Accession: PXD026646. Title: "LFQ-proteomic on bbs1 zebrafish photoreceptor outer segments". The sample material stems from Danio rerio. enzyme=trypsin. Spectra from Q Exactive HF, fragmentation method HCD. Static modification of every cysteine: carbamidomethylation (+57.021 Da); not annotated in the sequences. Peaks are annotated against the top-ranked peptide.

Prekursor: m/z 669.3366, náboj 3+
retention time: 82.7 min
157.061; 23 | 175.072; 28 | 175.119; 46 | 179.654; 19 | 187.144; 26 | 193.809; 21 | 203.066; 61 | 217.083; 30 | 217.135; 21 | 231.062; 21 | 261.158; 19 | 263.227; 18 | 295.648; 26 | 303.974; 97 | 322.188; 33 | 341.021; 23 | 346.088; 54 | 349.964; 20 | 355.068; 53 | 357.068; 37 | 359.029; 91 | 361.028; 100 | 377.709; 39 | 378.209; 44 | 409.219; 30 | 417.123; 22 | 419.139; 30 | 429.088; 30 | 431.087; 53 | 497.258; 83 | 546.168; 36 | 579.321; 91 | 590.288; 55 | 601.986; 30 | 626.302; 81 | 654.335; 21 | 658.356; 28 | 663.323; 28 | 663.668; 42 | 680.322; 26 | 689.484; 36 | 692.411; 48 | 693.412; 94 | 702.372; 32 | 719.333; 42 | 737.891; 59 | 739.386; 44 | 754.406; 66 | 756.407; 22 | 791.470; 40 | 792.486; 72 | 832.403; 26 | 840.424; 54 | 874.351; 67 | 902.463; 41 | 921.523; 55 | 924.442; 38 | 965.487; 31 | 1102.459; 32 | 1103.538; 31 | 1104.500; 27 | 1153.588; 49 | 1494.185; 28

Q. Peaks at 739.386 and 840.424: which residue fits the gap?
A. The two peaks differ by 101.038; this matches threonine (T), residue mass 101.048.

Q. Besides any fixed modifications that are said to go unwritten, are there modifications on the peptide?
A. The answer is no.

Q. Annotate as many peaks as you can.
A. 175.12 y1 | 497.26 y4 | 626.30 y5 | 739.39 y6 | 840.42 y7 | 1153.59 y10 | 702.37 y12 2+ | 737.89 y13 2+ | 902.46 y16 2+ | 601.99 y16 3+ | 203.07 b2 | 419.14 b4 | 924.44 b9 | 175.07 a2 | 663.67 precursor-NH3 3+

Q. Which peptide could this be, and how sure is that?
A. SDSEIAHIALETLEGHQR
Conf.: very strong
Runners-up: none found
Likely interfering peptide: DDDAEVLGISFR/2 at m/z 668.82, with 231.06 b2 | 322.19 y2 | 346.09 b3 | 409.22 y3 | 417.12 b4 | 546.17 b5 | 579.32 y5 | 692.41 y6